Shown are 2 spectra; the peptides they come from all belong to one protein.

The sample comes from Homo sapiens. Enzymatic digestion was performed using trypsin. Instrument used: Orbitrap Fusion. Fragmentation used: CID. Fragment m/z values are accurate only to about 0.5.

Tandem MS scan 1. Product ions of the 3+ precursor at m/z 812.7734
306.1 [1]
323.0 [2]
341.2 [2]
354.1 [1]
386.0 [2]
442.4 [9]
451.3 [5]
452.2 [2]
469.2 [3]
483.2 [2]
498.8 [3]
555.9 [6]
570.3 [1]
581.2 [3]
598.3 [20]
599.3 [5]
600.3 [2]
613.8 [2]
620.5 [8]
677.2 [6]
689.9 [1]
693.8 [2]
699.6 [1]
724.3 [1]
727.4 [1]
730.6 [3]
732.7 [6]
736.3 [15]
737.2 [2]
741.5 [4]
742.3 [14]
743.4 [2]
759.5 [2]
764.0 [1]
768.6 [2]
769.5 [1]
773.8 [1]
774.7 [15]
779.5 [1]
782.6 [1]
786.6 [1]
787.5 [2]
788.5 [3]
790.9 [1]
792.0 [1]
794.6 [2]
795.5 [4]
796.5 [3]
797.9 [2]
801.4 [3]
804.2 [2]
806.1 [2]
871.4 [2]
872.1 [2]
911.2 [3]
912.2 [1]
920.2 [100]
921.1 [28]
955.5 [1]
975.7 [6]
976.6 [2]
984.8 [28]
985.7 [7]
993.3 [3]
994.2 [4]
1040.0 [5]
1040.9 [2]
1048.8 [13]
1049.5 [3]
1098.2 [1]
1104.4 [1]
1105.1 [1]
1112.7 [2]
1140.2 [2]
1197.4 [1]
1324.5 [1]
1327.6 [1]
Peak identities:
451.3 → y1 +K(tmtpro)
442.4 → y2^2+ +K(tmtpro)
498.8 → y3^2+ +L
555.9 → y4^2+ +N
620.5 → y5^2+ +E
741.5 → y7^2+ +EI
920.2 → y10^2+ +PME
613.8 → y10^3+
984.8 → y11^2+ +E
1048.8 → y12^2+ +Q
742.3 → y13^3+ +Q
774.7 → y14^3+ +P
469.2 → b4
598.3 → b5 +E
911.2 → y10-H2O^2+
975.7 → y11-H2O^2+
736.3 → y13-H2O^3+
581.2 → b5-NH3
452.2 → y1 isotope
First choice: DPQQEPMEEIENLK(tmtpro)K(tmtpro)
P(correct): 99%
Other contenders: n/a

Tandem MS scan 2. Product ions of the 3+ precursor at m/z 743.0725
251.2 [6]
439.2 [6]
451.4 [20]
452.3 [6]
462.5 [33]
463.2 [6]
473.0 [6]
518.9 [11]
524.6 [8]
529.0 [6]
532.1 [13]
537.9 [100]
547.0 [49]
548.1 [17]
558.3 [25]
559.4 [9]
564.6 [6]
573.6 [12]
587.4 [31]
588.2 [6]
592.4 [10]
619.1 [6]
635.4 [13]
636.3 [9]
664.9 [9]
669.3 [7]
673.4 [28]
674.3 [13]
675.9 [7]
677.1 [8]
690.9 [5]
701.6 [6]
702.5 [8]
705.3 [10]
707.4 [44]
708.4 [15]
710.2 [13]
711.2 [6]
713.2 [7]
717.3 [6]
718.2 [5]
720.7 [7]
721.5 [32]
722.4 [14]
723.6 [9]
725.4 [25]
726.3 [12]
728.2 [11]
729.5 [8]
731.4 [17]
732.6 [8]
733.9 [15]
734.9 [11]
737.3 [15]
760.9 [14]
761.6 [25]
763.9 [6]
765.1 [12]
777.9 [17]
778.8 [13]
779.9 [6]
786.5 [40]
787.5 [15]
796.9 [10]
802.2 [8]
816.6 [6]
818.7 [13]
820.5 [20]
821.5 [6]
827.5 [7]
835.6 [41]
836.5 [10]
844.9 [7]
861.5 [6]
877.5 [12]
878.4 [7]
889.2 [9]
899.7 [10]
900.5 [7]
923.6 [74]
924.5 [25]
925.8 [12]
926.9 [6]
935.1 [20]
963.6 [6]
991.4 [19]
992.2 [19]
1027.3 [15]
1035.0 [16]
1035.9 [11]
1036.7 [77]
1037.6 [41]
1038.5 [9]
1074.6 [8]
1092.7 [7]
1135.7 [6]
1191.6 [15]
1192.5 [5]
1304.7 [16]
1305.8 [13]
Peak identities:
558.3 → y5
673.4 → y6 +D
786.5 → y7 +L
923.6 → y8 +H
462.5 → y8^2+
1036.7 → y9 +I
518.9 → y9^2+
1135.7 → y10 +V
619.1 → y11^2+ +T
675.9 → y12^2+ +N
760.9 → y14^2+ +LG
818.7 → y15^2+ +D
592.4 → b3 +(tmtpro)-ATD
707.4 → b4 +D
820.5 → b5 +L
877.5 → b6 +G
1092.7 → b8 +NT
547.0 → b8^2+
1191.6 → b9 +V
1304.7 → b10 +I
721.5 → b11^2+ +H
777.9 → b12^2+ +L
835.6 → b13^2+ +D
899.7 → b14^2+ +Q
935.1 → b15^2+ +A
1027.3 → b17^2+ +LA
1074.6 → b8-H2O
587.4 → b9-H2O^2+
991.4 → b16^2+ or b7
737.3 → p-H2O^3+
559.4 → y5 isotope
674.3 → y6 isotope
708.4 → b4 isotope
787.5 → y7 isotope
821.5 → b5 isotope
878.4 → b6 isotope
924.5 → y8 isotope
1037.6 → y9 isotope
1192.5 → b9 isotope
1305.8 → b10 isotope
First choice: (tmtpro)-ATDDLGNTVIHLDQALAR
P(correct): 99%
Other contenders: n/a

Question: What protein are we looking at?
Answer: Pericentriolar material 1 protein (PCM1, Q15154).